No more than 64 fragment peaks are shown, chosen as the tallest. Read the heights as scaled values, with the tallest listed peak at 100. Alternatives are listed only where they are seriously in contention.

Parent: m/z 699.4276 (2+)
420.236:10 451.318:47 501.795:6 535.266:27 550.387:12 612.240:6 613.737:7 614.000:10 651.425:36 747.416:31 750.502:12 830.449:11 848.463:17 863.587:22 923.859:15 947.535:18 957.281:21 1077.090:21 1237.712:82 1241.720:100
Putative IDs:
1. [TMTpro]-DDLVTVK[TMTpro]	0.99
Bonds covered: 6 of 6; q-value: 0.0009; Protein: Dihydrolipoyllysine-residue succinyltransferase component of 2-oxoglutarate dehydrogenase complex, mitochondrial (DLST, P36957); Observed mass: 1396.841 Da
Interpreted peaks:
m/z 420.236: b1
m/z 451.318: y1
m/z 535.266: b2
m/z 550.387: y2
m/z 651.425: y3
m/z 747.416: b4
m/z 750.502: y4
m/z 830.449: b5-H2O
m/z 848.463: b5
m/z 863.587: y5
m/z 947.535: b6

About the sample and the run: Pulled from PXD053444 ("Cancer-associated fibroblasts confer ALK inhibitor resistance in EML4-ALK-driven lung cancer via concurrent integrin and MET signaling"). The origin of the sample is Homo sapiens. The study asks how cancer-associated fibroblasts make EML4-ALK-driven non-small cell lung cancer cells resistant to ALK kinase inhibitors. Cell-type-specific labelling with amino acid precursors (CTAP) was combined with TMTpro 16-plex expression proteomics to compare cancer cells in monoculture and in coculture with fibroblasts, treated with vehicle (DMSO) or an ALK inhibitor, with 4 replicates each. All runs here are high-pH fractions of one multiplexed pool. The sample: run type: fraction series; extract: whole proteome (no phospho-enrichment); tmt channels: vehicle (DMSO) or ALK inhibitor (AL1), monoculture or coculture with fibroblasts, 4 replicates each; fraction: 12. Digestion: trypsin. Instrument of acquisition: Q Exactive.